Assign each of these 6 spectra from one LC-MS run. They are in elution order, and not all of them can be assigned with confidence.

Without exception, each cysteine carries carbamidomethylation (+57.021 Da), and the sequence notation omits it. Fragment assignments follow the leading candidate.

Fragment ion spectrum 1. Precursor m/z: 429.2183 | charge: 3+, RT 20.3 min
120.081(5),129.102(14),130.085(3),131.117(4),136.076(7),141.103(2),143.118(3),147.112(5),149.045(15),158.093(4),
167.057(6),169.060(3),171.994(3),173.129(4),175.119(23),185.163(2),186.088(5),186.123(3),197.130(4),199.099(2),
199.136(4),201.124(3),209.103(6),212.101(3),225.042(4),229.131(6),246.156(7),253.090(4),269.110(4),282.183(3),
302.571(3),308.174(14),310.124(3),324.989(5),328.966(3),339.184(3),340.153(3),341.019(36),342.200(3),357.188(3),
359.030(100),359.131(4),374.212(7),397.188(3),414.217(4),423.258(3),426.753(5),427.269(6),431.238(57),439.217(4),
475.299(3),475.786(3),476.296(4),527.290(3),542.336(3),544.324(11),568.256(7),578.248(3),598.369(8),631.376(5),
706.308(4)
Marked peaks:
a2	143.118
y1-NH3	158.093
y1	175.119
y2-NH3	229.131
y2	246.156
b3	308.174
y3-NH3	357.188
y3	374.212
y4-NH3	414.217
y4	431.238
b4	439.217
y5-NH3	527.290
y5	544.324
b5	568.256
Candidate peptides:
  VAHMESSLGQAR, 99%
Source protein: Nestin (Nes, Q6P5H2)
Order not fixed by the main ion series: V1-H3

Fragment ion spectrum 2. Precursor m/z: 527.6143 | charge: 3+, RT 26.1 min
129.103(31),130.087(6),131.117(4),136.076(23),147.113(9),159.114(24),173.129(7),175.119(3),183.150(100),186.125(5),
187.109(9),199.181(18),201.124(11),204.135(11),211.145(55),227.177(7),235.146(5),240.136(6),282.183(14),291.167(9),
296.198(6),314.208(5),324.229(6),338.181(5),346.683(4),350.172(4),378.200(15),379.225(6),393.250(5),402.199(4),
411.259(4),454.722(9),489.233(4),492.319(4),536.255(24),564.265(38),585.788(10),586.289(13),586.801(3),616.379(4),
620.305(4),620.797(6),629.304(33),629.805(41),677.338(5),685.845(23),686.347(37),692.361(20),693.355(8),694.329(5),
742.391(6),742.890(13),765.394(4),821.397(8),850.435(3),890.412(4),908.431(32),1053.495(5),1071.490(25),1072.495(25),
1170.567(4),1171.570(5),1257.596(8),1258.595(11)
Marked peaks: no ion series assigned
Candidate peptides: unidentified

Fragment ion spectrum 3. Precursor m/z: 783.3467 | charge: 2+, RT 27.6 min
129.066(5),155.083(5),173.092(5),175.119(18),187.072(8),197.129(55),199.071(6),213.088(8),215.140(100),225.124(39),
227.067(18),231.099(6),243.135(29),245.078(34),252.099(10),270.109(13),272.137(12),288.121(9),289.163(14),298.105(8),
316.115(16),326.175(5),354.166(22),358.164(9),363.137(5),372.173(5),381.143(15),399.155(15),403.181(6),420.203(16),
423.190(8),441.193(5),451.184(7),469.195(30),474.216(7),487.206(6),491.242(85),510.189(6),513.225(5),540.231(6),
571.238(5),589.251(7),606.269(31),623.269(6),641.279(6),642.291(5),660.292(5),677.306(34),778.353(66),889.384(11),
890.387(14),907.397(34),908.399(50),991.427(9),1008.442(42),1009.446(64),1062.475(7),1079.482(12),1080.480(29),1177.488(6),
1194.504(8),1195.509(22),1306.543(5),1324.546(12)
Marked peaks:
int. AT-H2O	155.083
int. AT	173.092
y1	175.119
int. DA	187.072
int. TE-H2O	213.088
a2	215.140
b2-H2O	225.124
int. ED-H2O	227.067
int. TE	231.099
b2	243.135
int. ED	245.078
int. DAT-H2O	270.109
y2-NH3	272.137
int. DAT	288.121
y2	289.163
int. EDA-H2O	298.105
int. EDA	316.115
b3-H2O	354.166
int. LED	358.164
b3	372.173
y3-NH3	403.181
y3	420.203
b4-H2O	469.195
y4-NH3	474.216
b4	487.206
y4	491.242
b5-H2O	540.231
y5	606.269
b6-H2O	641.279
y6	677.306
y7	778.353
b8	889.384
y8	907.397
y9-NH3	991.427
y9	1008.442
y10	1079.482
y11-NH3	1177.488
y11	1194.504
Candidate peptides:
  ELEDATETADAMNR, 99%
Source protein: Myosin-9 (Myh9, Q8VDD5)
Order not fixed by the main ion series: E1-L2

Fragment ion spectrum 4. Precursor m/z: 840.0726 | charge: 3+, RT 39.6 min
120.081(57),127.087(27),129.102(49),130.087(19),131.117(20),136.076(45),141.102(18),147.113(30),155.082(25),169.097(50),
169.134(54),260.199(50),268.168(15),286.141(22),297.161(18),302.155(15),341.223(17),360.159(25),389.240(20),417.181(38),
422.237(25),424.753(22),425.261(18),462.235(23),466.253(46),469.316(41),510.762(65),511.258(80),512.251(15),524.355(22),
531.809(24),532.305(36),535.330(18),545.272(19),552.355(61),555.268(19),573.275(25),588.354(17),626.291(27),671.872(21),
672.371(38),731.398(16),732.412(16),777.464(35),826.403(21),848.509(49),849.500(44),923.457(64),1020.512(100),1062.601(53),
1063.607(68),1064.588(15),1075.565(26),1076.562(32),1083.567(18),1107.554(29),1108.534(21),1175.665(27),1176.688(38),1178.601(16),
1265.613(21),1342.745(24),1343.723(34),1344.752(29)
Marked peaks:
immonium F	120.081
a2	127.087
immonium Y	136.076
b2	155.082
b3	302.155
int. PFD	360.159
b4	417.181
y8(2+)	462.235
y4	466.253
y9(2+)	510.762
y9(2+)+i	511.258
y10-H2O(2+)	545.272
b6-H2O	555.268
b6	573.275
y5	626.291
y7	826.403
y8	923.457
y9	1020.512
y10	1107.554
y11	1178.601
y12	1265.613
Candidate peptides:
  GPFDGVPTTAYFSASPPSLCPHGR, 90%
Source protein: 5'-3' exonuclease PLD4 (Pld4, Q8BG07)
Order not fixed by the main ion series: G1-P2, G5-V6, P7-F12, S18-L19, P21-R24

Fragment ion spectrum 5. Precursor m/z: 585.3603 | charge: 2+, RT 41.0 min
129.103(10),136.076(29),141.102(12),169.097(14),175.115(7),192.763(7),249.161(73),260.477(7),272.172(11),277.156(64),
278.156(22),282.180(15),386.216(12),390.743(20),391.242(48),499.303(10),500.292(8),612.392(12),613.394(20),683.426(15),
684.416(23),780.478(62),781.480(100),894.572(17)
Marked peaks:
immonium Y	136.076
int. PA-CO	141.102
int. PA	169.097
a2	249.161
y2	272.172
b2	277.156
y3	386.216
y7(2+)	390.743
y4	499.303
y5	612.392
y6	683.426
y7	780.478
Candidate peptides:
  YLLPAILNPR, 99%
Source protein: von Willebrand factor A domain-containing protein 5A (Vwa5a, Q99KC8)
Order not fixed by the main ion series: Y1-L2, P9-R10

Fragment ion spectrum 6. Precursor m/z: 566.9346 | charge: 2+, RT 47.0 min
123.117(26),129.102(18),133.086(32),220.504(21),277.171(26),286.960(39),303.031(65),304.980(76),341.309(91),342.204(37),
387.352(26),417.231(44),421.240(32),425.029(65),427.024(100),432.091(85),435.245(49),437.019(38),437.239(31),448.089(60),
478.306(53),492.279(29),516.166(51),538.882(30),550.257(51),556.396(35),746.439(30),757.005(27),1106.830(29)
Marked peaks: no ion series assigned
Candidate peptides: none found

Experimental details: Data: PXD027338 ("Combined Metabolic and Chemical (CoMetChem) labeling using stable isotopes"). The sample under study is from Mus musculus. The study develops CoMetChem, combining metabolic labeling with [U-13C]-glucose and chemical acetylation with 13C4,D6-acetic anhydride, to measure site-specific histone lysine acetylation and deacetylation dynamics. Mouse macrophage cells were switched from unlabeled to labeled glucose and histones were collected at time points up to 24 h, with histone deacetylase inhibitors or DMSO control. The deposited runs cover a control time series. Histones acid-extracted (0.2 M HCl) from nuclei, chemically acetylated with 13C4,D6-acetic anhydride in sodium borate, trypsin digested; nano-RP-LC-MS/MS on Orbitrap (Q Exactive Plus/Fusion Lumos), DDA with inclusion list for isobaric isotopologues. Sample conditions: strain: RAW 264.7; material: histones from macrophage cell nuclei; extract: acid extraction, chemical acetylation with 13C4,D6-acetic anhydride, tryptic digest; method: nano-LC-MS/MS, Orbitrap, DDA with inclusion list. The digest was prepared with trypsin. MS/MS fragmentation: HCD.